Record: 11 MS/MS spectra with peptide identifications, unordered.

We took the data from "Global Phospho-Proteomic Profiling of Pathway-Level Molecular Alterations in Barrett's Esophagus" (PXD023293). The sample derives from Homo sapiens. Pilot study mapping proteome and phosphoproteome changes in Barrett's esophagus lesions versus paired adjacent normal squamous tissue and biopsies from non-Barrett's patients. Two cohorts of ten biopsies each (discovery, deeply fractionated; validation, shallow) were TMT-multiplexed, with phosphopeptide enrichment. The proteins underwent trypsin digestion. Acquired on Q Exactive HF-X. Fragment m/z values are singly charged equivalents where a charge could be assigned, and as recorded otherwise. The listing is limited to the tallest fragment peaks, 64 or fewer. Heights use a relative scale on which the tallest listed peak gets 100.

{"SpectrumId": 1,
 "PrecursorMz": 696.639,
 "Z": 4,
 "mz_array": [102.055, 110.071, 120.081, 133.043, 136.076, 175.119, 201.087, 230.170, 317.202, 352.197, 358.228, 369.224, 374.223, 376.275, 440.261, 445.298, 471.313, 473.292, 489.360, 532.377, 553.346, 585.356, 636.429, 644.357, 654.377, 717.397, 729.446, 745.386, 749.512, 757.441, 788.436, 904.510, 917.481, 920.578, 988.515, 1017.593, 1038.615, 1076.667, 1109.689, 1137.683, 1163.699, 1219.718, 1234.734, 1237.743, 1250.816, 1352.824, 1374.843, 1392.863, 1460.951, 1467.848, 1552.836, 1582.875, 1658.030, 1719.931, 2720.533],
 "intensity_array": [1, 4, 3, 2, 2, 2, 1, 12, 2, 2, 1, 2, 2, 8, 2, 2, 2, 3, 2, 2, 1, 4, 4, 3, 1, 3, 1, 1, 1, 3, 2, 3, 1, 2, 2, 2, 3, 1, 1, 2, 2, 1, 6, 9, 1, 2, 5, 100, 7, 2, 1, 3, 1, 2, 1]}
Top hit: (+229.16)-AGLNC(+57.02)STENM(+15.99)PIK(+229.16)INLIAPPR [90%]
Theoretical neutral mass: 2782.5239 Da; Bond coverage: 10 of 20; Protein: Eukaryotic translation initiation factor 2 subunit 1 (EIF2S1, P05198); Observed mass: 2782.527 Da
Explained peaks:
102.055,imm(E)
133.043,imm(C(cam))
175.119,y1
230.170,tag ion
352.197,y3-17
358.228,b2
369.224,y3
440.261,y4
471.313,b3
553.346,y5
585.356,b4
745.386,b5
1250.816,y9
1460.951,y11
1658.030,y13-64

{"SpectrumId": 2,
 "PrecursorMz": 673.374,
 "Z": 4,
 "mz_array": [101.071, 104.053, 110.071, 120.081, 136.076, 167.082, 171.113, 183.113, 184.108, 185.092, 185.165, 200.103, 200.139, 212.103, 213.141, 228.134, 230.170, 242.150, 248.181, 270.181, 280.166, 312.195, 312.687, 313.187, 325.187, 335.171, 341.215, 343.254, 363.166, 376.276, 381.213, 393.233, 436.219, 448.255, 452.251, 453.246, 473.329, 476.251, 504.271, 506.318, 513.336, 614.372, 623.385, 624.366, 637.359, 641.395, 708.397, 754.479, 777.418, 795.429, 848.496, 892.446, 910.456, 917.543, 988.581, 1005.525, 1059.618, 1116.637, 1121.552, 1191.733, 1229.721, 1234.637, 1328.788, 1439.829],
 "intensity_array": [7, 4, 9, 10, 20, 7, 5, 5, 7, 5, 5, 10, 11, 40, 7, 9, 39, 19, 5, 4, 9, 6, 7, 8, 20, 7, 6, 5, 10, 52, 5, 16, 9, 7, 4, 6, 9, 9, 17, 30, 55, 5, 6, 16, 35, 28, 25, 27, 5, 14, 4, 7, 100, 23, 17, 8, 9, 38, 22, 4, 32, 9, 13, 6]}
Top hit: (+229.16)-YLMASDPNLQVLGAAYIQHK(+229.16) [99%]
Theoretical neutral mass: 2689.4667 Da; Bond coverage: 18 of 19; Protein: Plakophilin-3 (PKP3, Q9Y446); Observed mass: 2689.467 Da
Explained peaks:
101.071,imm(Q)
104.053,imm(M)
110.071,imm(H)
136.076,imm(Y)
171.113,LG internal
184.108,PN-28 internal
200.103,GAA internal
200.139,NL-28 internal
212.103,PN internal
228.134,NL internal
230.170,tag ion
242.150,LQ internal
270.181,VLG internal
312.687,y3-17^2
313.187,LGAA internal
325.187,PNL internal
363.166,GAAY internal
376.276,y1
393.233,b1
453.246,PNLQ internal
476.251,AYIQ internal
506.318,b2
513.336,y2
623.385,y3-18
624.366,y3-17
637.359,b3
641.395,y3
708.397,b4
754.479,y4
777.418,b5-18
795.429,b5
892.446,b6-18
910.456,b6
917.543,y5
988.581,y6
1059.618,y7
1116.637,y8
1121.552,b8
1229.721,y9
1234.637,b9
1328.788,y10
1439.829,y11-17

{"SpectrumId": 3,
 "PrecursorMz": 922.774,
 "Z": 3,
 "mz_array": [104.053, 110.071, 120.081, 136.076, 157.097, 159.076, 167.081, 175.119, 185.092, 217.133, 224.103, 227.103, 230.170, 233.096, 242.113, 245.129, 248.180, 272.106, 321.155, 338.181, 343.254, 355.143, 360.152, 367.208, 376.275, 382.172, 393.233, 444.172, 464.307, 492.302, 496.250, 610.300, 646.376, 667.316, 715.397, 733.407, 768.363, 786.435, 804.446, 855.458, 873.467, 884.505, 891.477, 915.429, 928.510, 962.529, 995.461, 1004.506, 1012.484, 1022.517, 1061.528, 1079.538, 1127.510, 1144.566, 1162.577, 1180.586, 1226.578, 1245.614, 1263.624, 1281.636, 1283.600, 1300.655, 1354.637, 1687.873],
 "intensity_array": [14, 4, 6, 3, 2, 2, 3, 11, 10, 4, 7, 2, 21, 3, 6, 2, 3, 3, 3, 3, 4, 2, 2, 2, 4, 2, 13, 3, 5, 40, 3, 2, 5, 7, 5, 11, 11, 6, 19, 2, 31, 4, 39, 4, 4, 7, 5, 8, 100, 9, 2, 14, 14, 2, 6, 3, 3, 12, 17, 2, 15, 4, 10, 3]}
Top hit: (+229.16)-YVPGSASMGTTMAGVDPFTGNSAYR [99%]
Theoretical neutral mass: 2765.2992 Da; Bond coverage: 22 of 24; Protein: Phospholipase A-2-activating protein (PLAA, Q9Y263); Observed mass: 2765.300 Da
Explained peaks:
104.053,imm(M)
120.081,imm(F)
136.076,imm(Y)
157.097,GV internal
159.076,SA internal
175.119,y1
217.133,PF-28 internal
224.103,PGS-18 internal
230.170,tag ion
233.096,TM internal
242.113,PGS internal
245.129,PF internal
321.155,y2-17
338.181,y2
360.152,DPF internal
393.233,b1
464.307,a2
492.302,b2
496.250,y4
610.300,y5
646.376,b4
667.316,y6
715.397,b5-18
733.407,b5
768.363,y7
786.435,b6-18
804.446,b6
873.467,b7-18
891.477,b7
915.429,y8
995.461,y9-17
1004.506,b8-18
1012.484,y9
1022.517,b8
1061.528,b9-18
1079.538,b9
1127.510,y10
1162.577,b10-18
1180.586,b10
1226.578,y11
1263.624,b11-18
1281.636,b11
1283.600,y12
1354.637,y13

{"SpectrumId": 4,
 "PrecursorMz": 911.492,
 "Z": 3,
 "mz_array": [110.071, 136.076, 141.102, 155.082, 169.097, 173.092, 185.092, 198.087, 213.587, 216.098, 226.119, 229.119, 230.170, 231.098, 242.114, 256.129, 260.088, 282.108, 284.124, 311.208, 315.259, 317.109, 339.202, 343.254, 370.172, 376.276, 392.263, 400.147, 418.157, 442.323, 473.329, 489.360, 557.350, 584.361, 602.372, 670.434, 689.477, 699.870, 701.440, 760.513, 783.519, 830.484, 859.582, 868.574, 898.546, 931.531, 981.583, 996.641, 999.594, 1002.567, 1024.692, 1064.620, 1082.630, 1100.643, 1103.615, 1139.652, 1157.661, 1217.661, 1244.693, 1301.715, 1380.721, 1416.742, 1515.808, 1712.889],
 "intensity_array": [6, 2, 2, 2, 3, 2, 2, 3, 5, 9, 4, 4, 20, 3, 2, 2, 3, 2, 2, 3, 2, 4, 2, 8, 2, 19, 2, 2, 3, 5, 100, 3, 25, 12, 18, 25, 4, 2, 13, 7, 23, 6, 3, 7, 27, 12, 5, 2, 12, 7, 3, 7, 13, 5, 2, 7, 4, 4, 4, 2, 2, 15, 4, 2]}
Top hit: (+229.16)-IVDIIDTTGSGDVNTATEVEPK(+229.16) [99%]
Theoretical neutral mass: 2731.4533 Da; Bond coverage: 21 of 21; Protein: Tripeptidyl-peptidase 2 (TPP2, P29144); Observed mass: 2731.454 Da
Explained peaks:
155.082,TA-18 internal
173.092,TA internal
198.087,NT-18 internal
216.098,NT internal
229.119,DI internal
230.170,tag ion
231.098,TE internal
260.088,SGD internal
315.259,a1
317.109,GSGD internal
343.254,b1
376.276,y1
442.323,b2
473.329,y2
557.350,b3
584.361,y3-18
602.372,y3
670.434,b4
701.440,y4
783.519,b5
830.484,y5
898.546,b6
931.531,y6
981.583,b7-18
999.594,b7
1002.567,y7
1082.630,b8-18
1100.643,b8
1103.615,y8
1139.652,b9-18
1157.661,b9
1217.661,y9
1244.693,b10
1301.715,b11
1416.742,b12
1515.808,b13
1712.889,b15-18

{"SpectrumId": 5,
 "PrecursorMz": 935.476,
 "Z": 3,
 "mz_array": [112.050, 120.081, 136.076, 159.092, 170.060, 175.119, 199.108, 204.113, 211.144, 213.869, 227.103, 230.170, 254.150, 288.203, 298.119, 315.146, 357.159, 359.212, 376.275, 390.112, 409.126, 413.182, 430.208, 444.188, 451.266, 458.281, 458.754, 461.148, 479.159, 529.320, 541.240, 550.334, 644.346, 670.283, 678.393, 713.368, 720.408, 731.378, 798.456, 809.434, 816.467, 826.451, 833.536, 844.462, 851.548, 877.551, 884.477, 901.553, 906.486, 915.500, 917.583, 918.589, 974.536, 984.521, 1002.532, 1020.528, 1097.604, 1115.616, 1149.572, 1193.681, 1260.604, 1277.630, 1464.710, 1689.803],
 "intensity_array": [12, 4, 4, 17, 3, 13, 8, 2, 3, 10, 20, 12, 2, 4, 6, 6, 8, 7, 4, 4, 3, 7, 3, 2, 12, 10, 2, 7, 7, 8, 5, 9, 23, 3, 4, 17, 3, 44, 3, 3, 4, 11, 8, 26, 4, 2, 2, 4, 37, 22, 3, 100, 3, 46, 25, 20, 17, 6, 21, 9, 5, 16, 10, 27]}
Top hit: (+229.16)-EVADSLASLPEWQENPMQVYLR [99%]
Theoretical neutral mass: 2803.4054 Da; Bond coverage: 19 of 21; Protein: TRPM8 channel-associated factor 2 (TCAF2, A6NFQ2); Observed mass: 2803.406 Da
Explained peaks:
136.076,imm(Y)
159.092,imm(W)
175.119,y1
199.108,PE-28 internal
211.144,LP internal
227.103,PE internal
230.170,tag ion
288.203,y2
315.146,WQ internal
357.159,PMQ internal
359.212,b1
413.182,PEW internal
444.188,EWQ internal
451.266,y3
458.281,b2
529.320,b3
541.240,PEWQ internal
550.334,y4
644.346,b4
670.283,PEWQE internal
678.393,y5
713.368,b5-18
731.378,b5
809.434,y6
816.467,a6
826.451,b6-18
844.462,b6
906.486,y7
915.500,b7
974.536,a8
984.521,b8-18
1002.532,b8
1020.528,y8
1097.604,b9-18
1115.616,b9
1149.572,y9
1260.604,y10-17
1277.630,y10
1689.803,y13

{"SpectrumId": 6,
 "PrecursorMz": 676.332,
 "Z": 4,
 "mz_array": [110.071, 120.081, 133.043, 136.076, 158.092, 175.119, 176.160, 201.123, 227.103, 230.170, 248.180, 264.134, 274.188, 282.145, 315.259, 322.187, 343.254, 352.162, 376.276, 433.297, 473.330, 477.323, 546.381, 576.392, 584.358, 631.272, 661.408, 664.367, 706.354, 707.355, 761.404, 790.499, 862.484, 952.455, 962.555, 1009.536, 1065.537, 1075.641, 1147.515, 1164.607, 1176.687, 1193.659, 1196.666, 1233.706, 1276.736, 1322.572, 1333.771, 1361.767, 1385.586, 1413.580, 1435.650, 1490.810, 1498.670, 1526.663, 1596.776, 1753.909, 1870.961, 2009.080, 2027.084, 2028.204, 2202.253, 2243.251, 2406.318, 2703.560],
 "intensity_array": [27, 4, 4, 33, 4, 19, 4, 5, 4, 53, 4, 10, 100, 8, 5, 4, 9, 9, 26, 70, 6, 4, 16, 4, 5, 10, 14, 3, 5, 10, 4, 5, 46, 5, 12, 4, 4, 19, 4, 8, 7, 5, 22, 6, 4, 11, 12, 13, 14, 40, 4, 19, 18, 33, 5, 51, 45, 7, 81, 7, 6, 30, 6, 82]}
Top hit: (+42.01)-ATHGQTC(+57.02)ARPMC(+57.02)IPPSYADLGK(+229.16) [90%]
Theoretical neutral mass: 2701.2978 Da; Bond coverage: 7 of 21; Protein: Non-selective voltage-gated ion channel VDAC2 (VDAC2, P45880); Observed mass: 2701.299 Da
Explained peaks:
110.071,imm(H)
133.043,imm(C(cam))
136.076,imm(Y)
230.170,tag ion
264.134,PPS-18 internal
282.145,PPS internal
352.162,b3
376.276,y1
433.297,y2
546.381,y3
631.272,PPSYAD internal
661.408,y4
1385.586,a12
1413.580,b12
1498.670,a13
1526.663,b13

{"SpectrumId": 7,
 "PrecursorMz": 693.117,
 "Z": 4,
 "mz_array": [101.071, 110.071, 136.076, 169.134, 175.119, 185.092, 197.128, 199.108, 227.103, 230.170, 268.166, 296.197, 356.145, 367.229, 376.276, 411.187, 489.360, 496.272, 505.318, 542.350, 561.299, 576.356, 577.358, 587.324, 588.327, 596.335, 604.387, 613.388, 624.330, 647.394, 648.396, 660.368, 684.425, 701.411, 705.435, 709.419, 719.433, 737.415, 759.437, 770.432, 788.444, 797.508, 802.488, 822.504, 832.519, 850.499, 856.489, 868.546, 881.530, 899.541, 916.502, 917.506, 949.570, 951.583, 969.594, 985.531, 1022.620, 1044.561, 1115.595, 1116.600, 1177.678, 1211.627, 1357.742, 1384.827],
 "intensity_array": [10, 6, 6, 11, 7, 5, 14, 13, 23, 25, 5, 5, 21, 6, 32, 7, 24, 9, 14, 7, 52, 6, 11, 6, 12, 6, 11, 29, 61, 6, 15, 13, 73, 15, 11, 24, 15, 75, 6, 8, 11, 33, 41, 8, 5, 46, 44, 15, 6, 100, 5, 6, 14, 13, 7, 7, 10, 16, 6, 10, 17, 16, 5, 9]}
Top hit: (+229.16)-VVNAAIATASSASGEPEEPVVPSTTR [99%]
Theoretical neutral mass: 2768.4395 Da; Bond coverage: 13 of 25; Protein: Spectrin beta chain, non-erythrocytic 2 (SPTBN2, O15020); Observed mass: 2768.439 Da
Explained peaks:
175.119,y1
230.170,tag ion
296.197,PVV internal
356.145,EPE internal
542.350,b3
561.299,y5
613.388,b4
660.368,y6
684.425,b5
759.437,y7
797.508,b6
856.489,y8
868.546,b7
951.583,b8-18
969.594,b8
985.531,y9
1022.620,b9-18
1211.627,y11

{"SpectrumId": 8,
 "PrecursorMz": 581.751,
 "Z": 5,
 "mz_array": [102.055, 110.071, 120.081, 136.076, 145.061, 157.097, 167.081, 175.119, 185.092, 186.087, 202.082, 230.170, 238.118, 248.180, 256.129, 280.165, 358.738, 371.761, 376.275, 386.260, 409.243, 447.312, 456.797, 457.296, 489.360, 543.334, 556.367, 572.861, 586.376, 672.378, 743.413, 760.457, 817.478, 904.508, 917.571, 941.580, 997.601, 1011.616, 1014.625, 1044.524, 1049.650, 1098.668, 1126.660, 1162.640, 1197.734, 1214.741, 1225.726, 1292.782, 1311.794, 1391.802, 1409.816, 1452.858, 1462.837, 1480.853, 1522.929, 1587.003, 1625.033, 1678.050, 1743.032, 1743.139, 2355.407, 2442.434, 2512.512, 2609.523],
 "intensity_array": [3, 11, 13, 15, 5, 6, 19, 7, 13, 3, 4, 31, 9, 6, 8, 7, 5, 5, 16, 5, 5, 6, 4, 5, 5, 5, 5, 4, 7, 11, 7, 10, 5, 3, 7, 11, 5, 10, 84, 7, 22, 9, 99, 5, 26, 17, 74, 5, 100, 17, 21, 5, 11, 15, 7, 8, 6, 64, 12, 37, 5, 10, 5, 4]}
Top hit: (+229.16)-EK(+229.16)PQANVPSALPSLPAGSGLK(+229.16)R [99%]
Theoretical neutral mass: 2903.7165 Da; Bond coverage: 11 of 21; Protein: Craniofacial development protein 1 (CFDP1, Q9UEE9); Observed mass: 2903.719 Da
Explained peaks:
102.055,imm(E)
145.061,GS internal
157.097,PS-28 internal
167.081,PS-18 internal
175.119,y1
185.092,PS internal
186.087,AN internal
202.082,GSG internal
230.170,tag ion
238.118,PSA-18 internal
256.129,PSA internal
358.738,b2^2
917.571,y7
941.580,b4
997.601,y8-17
1014.625,y8
1098.668,a6
1126.660,b6
1197.734,a7
1214.741,y10
1225.726,b7
1311.794,y11
1391.802,b9-18
1409.816,b9
1452.858,precursor^2
1462.837,b10-18
1480.853,b10

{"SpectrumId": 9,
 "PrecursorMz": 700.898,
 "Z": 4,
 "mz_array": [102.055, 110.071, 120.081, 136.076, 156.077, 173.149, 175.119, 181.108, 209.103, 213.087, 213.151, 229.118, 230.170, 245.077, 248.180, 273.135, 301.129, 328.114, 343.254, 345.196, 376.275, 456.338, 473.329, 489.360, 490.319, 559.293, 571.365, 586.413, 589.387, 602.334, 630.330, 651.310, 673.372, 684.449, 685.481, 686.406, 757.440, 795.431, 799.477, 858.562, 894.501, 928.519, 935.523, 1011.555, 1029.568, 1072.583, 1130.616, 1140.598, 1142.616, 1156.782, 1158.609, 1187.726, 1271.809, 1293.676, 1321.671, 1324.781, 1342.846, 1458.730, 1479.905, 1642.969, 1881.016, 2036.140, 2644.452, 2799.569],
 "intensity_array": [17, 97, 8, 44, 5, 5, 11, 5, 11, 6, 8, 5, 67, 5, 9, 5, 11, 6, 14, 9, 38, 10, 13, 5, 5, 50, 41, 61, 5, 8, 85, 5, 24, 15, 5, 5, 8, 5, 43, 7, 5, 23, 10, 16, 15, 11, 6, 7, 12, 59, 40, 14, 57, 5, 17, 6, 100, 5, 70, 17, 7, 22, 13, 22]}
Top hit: (+229.16)-LLDIDETEYHADGGK(+229.16)VPIK(+229.16) [99%]
Theoretical neutral mass: 2799.5627 Da; Bond coverage: 16 of 18; Protein: Receptor tyrosine-protein kinase erbB-2 (ERBB2, P04626); Observed mass: 2799.563 Da
Explained peaks:
102.055,imm(E)
110.071,imm(H)
136.076,imm(Y)
181.108,HA-28 internal
209.103,HA internal
229.118,LD internal
230.170,tag ion
245.077,DE internal
273.135,YH-28 internal
301.129,YH internal
343.254,b1
376.275,y1
456.338,b2
489.360,y2
571.365,b3
586.413,y3
684.449,b4
685.481,y4
799.477,b5
928.519,b6
1011.555,b7-18
1029.568,b7
1130.616,a8
1140.598,b8-18
1156.782,y7
1158.609,b8
1271.809,y8
1293.676,a9
1321.671,b9
1342.846,y9
1458.730,b10
1479.905,y10
1642.969,y11

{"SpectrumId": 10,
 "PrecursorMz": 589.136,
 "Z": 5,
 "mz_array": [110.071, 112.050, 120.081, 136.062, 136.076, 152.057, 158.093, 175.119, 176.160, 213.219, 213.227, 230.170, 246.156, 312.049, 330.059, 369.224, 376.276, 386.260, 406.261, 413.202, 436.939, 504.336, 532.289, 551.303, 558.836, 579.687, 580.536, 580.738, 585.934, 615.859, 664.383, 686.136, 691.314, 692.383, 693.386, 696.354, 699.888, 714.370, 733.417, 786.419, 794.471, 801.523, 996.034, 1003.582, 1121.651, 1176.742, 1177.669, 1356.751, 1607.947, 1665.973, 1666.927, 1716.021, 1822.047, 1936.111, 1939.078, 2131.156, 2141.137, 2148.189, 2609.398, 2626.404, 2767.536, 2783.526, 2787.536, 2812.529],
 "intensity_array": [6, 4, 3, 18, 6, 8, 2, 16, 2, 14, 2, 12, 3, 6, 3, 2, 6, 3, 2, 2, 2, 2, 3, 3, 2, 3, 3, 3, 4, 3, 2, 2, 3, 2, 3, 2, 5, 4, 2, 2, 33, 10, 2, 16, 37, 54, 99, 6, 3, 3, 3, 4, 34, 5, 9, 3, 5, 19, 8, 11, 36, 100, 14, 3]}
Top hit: (+229.16)-K(+229.16)VDSDLNQK(+229.16)YGPDFK(+229.16)DR [99%]
Theoretical neutral mass: 2940.6480 Da; Bond coverage: 9 of 16; Protein: Periplakin (PPL, O60437); Observed mass: 2940.644 Da
Explained peaks:
120.081,imm(F)
136.076,imm(Y)
158.093,y1-17
175.119,y1
230.170,tag ion
532.289,y7^2
558.836,b6^2
615.859,b7^2
794.471,y4
801.523,b3
1003.582,b5
1716.021,b9
1936.111,b11
1939.078,y12
2131.156,b13-17
2141.137,y14
2148.189,b13
2767.536,b16

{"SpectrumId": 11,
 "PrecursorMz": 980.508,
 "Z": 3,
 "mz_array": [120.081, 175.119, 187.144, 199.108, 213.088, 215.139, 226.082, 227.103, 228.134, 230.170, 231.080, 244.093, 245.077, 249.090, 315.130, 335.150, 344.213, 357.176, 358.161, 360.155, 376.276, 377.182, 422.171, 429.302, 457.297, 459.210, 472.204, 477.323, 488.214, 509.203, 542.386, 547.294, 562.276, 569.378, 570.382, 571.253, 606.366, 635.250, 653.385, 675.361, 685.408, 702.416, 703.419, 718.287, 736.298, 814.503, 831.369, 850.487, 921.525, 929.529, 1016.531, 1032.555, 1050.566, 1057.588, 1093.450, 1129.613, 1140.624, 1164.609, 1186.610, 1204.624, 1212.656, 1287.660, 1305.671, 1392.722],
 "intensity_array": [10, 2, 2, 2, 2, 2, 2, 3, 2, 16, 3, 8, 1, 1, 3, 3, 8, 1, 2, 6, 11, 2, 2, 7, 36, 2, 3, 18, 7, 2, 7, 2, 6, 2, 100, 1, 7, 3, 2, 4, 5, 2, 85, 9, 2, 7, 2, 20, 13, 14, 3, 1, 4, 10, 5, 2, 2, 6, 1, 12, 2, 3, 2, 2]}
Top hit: (+229.16)-NLIPFDQM(+15.99)TIEDLNEAFPETK(+229.16) [99%]
Theoretical neutral mass: 2938.5040 Da; Bond coverage: 17 of 20; Protein: ATP synthase peripheral stalk subunit d, mitochondrial (ATP5PD, O75947); Observed mass: 2938.502 Da
Explained peaks:
120.081,imm(F)
187.144,TI-28 internal
199.108,PE-28 internal
215.139,TI internal
227.103,PE internal
228.134,LN internal
230.170,tag ion
231.080,M(+15.99)T-18 internal
244.093,DQ internal
245.077,ED internal
249.090,M(+15.99)T internal
315.130,NEA internal
344.213,b1
357.176,LNE internal
358.161,IED internal
360.155,PFD internal
376.276,y1
429.302,a2
457.297,b2
459.210,TIED internal
472.204,EDLN internal
477.323,y2
488.214,PFDQ internal
542.386,a3
570.382,b3
606.366,y3
635.250,PFDQM(+15.99) internal
685.408,y4-18
703.419,y4
736.298,PFDQM(+15.99)T internal
814.503,b5
850.487,y5
921.525,y6
929.529,b6
1032.555,y7-18
1050.566,y7
1057.588,b7
1140.624,b8-64
1164.609,y8
1186.610,b8-18
1204.624,b8
1287.660,b9-18
1305.671,b9
1392.722,y10